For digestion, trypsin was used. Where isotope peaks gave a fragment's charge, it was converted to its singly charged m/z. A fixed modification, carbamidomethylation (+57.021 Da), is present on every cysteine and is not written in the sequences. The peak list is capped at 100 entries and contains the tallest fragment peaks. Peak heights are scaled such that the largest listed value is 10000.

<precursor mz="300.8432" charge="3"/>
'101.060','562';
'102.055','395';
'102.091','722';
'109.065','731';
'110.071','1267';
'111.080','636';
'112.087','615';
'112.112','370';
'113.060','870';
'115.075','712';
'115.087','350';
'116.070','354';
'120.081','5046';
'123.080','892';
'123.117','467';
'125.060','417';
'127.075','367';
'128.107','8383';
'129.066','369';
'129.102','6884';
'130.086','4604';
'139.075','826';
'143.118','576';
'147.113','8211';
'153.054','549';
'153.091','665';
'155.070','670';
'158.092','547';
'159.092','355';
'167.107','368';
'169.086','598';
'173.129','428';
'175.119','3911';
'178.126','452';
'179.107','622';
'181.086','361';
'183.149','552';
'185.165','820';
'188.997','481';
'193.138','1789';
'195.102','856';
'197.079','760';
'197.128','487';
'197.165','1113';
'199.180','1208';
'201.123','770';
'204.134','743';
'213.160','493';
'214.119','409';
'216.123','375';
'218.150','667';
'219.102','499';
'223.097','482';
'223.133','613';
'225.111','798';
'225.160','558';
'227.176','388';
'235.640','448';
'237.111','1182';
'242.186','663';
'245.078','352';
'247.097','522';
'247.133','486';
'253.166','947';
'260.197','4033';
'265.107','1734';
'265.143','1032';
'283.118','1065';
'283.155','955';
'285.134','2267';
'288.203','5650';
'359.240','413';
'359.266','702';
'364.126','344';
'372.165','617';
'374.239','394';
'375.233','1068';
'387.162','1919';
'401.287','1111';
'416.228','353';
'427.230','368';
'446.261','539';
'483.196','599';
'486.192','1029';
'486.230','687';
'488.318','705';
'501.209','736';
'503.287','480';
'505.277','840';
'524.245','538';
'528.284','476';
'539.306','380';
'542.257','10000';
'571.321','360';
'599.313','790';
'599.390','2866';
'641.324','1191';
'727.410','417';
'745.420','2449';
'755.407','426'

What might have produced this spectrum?
(ac)-LRDDVLK, 0.85 or none of these, 0.15

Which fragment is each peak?
147.11 = y1, 260.20 = y2, 359.27 = y3, 745.42 = y6, 427.23 = b3, 214.12 = b3^2+, 542.26 = b4, 641.32 = b5, 129.10 = y1-18, 130.09 = y1-17, 242.19 = y2-18, 727.41 = y6-18, 524.25 = b4-18, 128.11 = a1, 387.16 = internal RDD, 486.23 = internal RDDV, 112.09 = imm(R-17)

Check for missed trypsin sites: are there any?
1 missed, following R2.